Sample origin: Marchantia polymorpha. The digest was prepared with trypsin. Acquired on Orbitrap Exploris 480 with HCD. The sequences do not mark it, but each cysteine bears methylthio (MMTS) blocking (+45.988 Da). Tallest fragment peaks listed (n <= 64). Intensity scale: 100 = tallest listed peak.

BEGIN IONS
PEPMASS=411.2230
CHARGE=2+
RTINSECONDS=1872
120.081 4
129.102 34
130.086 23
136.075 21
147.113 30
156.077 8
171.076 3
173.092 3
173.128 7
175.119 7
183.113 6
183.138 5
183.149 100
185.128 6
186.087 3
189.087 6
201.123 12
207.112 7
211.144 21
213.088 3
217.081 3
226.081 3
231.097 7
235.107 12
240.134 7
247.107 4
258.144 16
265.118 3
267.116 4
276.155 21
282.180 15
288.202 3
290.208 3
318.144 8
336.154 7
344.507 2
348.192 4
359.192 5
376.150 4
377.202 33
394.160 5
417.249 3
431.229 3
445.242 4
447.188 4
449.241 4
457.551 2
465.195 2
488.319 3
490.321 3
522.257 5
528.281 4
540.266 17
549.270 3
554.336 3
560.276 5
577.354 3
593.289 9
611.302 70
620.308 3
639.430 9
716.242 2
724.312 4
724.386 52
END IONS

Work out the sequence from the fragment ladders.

Taking the precursor at m/z 411.2230 with its charge of 2+, we get a neutral mass of 820.431 Da.

Starting from water plus a proton (19.018), the y series reads from the C-terminus:
y1 147.113: +128.095 = K
y2 276.155: +129.042 = E
y3 377.202: +101.047 = T
y4 540.266: +163.064 = Y
y5 611.302: +71.036 = A
y6 724.386: +113.084 = L/I
Subtract the last y ion from the whole peptide (MH+): 97.05 = P

b ladder as read from the N-terminus, with a proton (1.007) as the base:
b2 211.144: +210.137 = a gap that could be L/I + P
b3 282.180: +71.036 = A
b4 445.242: +163.062 = Y
The whole peptide (MH+ - H2O) lies 358.19 above the last b ion, matching a gap of unknown composition

The peptide assignment is PLAYTEK, for which the calculated mass is 820.433 Da. The masses do not tell L from I, so that choice is not read from the ladders.

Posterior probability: 99%
Fragment matches:
183.149 a2
611.302 y5
724.386 y6
129.102 y1-H2O
377.202 y3
147.113 y1
130.086 y1-NH3
276.155 y2
136.075 Imm-Y
211.144 b2
540.266 y4
258.144 y2-H2O
282.180 b3
235.107 internal AY
593.289 y5-H2O
318.144 internal AYT-H2O
336.154 internal AYT
231.097 internal TE
207.112 internal AY-CO
185.128 internal LA
359.192 y3-H2O
394.160 internal YTE
522.257 y4-H2O
449.241 internal LAYT
348.192 internal LAY
445.242 b4
247.107 internal YT-H2O
376.150 internal YTE-H2O
528.281 b5-H2O
417.249 a4
213.088 internal TE-H2O
265.118 internal YT
465.195 internal AYTE